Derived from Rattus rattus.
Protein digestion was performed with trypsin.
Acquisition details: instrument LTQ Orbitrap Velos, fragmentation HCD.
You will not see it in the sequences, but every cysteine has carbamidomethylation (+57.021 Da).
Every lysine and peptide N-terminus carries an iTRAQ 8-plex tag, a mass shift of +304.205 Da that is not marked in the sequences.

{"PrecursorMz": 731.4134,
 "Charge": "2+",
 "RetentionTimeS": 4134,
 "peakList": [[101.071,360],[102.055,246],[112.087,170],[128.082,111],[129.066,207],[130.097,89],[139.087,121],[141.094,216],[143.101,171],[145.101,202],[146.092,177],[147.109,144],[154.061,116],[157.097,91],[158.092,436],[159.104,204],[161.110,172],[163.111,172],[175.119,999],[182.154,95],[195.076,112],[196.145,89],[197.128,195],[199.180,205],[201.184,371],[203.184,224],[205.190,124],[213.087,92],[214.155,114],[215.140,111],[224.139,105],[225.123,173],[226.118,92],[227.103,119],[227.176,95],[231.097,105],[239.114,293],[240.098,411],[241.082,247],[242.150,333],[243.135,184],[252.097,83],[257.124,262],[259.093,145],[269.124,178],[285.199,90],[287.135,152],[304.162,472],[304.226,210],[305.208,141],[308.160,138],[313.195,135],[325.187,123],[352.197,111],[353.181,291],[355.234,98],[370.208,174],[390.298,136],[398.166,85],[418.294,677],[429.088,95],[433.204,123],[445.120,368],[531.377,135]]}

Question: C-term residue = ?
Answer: Arginine, written R.

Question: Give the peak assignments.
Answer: 175.119 (y1); 304.162 (y2); 433.204 (y3); 418.294 (b1); 531.377 (b2); 158.092 (y1-NH3); 287.135 (y2-NH3); 390.298 (a1); 370.208 (IQQ internal); 101.071 (imm Q); 102.055 (imm E); 112.087 (imm R-NH3); 305.208 (whole tag)

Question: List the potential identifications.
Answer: LIQQLEEER, probability 99%

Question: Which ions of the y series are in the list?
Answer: y1, y2 and y3.

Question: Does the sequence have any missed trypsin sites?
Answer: No, none.